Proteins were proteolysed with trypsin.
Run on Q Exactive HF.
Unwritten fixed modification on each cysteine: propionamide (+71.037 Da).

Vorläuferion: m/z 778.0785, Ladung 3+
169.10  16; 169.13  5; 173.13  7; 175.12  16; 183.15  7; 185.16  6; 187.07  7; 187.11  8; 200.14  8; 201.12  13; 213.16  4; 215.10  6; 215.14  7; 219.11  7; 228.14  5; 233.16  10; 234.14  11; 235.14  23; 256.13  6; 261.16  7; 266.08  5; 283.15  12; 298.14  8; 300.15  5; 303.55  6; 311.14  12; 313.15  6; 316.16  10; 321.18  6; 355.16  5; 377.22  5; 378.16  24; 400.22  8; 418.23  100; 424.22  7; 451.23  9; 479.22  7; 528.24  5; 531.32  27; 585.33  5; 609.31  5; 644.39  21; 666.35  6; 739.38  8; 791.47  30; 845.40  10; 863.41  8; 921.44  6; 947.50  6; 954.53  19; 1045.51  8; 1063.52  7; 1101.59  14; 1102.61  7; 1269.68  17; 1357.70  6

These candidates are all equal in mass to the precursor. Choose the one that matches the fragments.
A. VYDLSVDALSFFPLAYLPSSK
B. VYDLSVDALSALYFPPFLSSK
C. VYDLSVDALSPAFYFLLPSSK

C = VYDLSVDALSPAFYFLLPSSK. Count of matched b and y ions: 8 for A, 6 for B and 12 for C.

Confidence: 99%
Explained peaks: int(PA) 169.10, int(LS-CO) 173.13, int(DA) 187.07, int(SV) 187.11, int(LS) 201.12, int(VD) 215.10, int(AF) 219.11, int(FL-CO) 233.16, y2 234.14, a2 235.14, int(SPA) 256.13, int(FL) 261.16, int(FY-CO) 283.15, int(FY) 311.14, int(PAF) 316.16, y3 321.18, b3 378.16, y4-H2O 400.22, y4 418.23, int(YFL) 424.22, int(PAFY) 479.22, y5 531.32, y6 644.39, int(PAFYFL) 739.38, y7 791.47, b8-H2O 845.40, b8 863.41, y8 954.53, b10-H2O 1045.51, b10 1063.52, y9 1101.59, y11 1269.68